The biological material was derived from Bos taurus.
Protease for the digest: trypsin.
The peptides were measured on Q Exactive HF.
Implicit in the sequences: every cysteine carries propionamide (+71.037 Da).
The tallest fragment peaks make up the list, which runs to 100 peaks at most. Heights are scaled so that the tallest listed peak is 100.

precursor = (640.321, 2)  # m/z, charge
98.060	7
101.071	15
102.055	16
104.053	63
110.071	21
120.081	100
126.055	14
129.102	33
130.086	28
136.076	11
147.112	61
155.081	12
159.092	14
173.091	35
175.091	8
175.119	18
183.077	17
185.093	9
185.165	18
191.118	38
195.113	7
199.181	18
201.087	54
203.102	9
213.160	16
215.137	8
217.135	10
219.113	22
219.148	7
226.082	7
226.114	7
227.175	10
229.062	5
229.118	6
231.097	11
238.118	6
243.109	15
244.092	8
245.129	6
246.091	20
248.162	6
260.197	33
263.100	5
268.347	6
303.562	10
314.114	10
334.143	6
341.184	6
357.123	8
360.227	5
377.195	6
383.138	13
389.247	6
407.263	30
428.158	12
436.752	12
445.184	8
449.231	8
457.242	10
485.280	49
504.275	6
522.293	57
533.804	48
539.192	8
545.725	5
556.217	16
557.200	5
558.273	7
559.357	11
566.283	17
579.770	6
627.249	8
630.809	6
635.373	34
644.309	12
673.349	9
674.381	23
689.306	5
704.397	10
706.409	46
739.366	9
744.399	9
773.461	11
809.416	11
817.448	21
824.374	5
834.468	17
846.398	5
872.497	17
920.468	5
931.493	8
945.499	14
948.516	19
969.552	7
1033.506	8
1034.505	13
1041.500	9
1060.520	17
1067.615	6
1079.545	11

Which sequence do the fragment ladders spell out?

In neutral form, the 2+ precursor at m/z 640.321 has a mass of 1278.627 Da.

y series from the C-terminal end, starting value H2O + H+ (19.018):
y1 147.112: +128.094 = K
y2 260.197: +113.085 = L/I
y3 407.263: +147.066 = F
y4 522.293: +115.030 = a mass that would fit D
y5 635.373: +113.080 = L/I
y6 706.409: +71.036 = A
y7 834.468: +128.059 = Q
y8 948.516: +114.048 = N
y9 1079.545: +131.029 = M
From the final y ion to the whole peptide (MH+): 200.09 = a gap consistent with A + E

Together the steps give <gap 200.09>MNQAL<gap 115.030>FLK, with each open stretch written as its mass. I and L are not distinguished.

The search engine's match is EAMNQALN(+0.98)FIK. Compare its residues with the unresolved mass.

EA accounts for the 200.09 gap (calc. 200.080).
N(+0.98) accounts for the 115.030 gap (calc. 115.027).
Whole peptide: calculated 1278.628 Da, measured 1278.627.

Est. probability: 99%
Assignments: y1 = 147.112, y2 = 260.197, y3 = 407.263, y4 = 522.293, y5 = 635.373, y6 = 706.409, y7 = 834.468, y8 = 948.516, y9 = 1079.545, b2 = 201.087, y1-H2O = 129.102, y1-NH3 = 130.086, y7-NH3 = 817.448, y8-NH3 = 931.493, b2-H2O = 183.077, b3-H2O = 314.114, b4-H2O = 428.158, b5-H2O = 556.217, b5-NH3 = 557.200, b6-H2O = 627.249, a1 = 102.055, a2 = 173.091, int(LN(+0.98)) = 229.118, int(NQ) = 243.109, int(MN) = 246.091, int(N(+0.98)F) = 263.100, int(AMNQ) = 445.184, imm Q = 101.071, imm M = 104.053, imm F = 120.081